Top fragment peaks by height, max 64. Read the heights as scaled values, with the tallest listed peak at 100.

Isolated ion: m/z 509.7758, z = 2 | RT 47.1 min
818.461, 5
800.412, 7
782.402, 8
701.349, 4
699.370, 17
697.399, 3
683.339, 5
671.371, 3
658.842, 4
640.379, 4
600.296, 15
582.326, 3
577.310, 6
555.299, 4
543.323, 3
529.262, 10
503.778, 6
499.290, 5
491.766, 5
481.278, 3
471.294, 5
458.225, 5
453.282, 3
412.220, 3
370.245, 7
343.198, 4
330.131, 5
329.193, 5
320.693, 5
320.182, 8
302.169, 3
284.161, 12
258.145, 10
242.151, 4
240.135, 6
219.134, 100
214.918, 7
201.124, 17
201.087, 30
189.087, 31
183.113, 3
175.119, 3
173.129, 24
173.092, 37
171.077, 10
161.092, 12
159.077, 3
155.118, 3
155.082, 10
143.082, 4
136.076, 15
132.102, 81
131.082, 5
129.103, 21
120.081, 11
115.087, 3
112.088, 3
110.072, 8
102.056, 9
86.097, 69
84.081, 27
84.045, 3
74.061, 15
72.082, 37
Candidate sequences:
1. AEEKAAVTSL [99%]
Mods: none
Elemental formula: C43H75N11O17
Error: +2.8 ppm
Matched intensity: 74%
Backbone bonds with an ion: 8 of 9
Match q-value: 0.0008
Precursor neutral mass: 1017.537 Da
Order not shown by the fragments: A1-E2
Annotated peaks:
72.082: immonium V
74.061: immonium T
84.045: immonium E-H2O
84.081: immonium K-NH3
86.097: immonium L/I
102.056: immonium E
115.087: AA-CO internal
132.102: y1
143.082: AA internal
161.092: TS-CO internal
171.077: TS-H2O internal
173.092: a2
189.087: TS internal
201.087: b2
201.124: y2-H2O
219.134: y2
240.135: EK-H2O internal
242.151: AAV internal
258.145: EK internal
302.169: y3-H2O
320.182: y3
330.131: b3
343.198: AAVT internal
370.245: KAAV internal
458.225: b4
529.262: b5
600.296: b6
671.371: a7
699.370: b7
782.402: b8-H2O
800.412: b8
818.461: y8

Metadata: Organism: Homo sapiens. Recorded for this sample: strain: HAP1; material: cultured cells; extract: HLA class I immunopeptides (W6/32 immunoprecipitation). The workflow contained no protease digestion step. The measurements used Q Exactive HF as the mass spectrometer and HCD for fragmentation.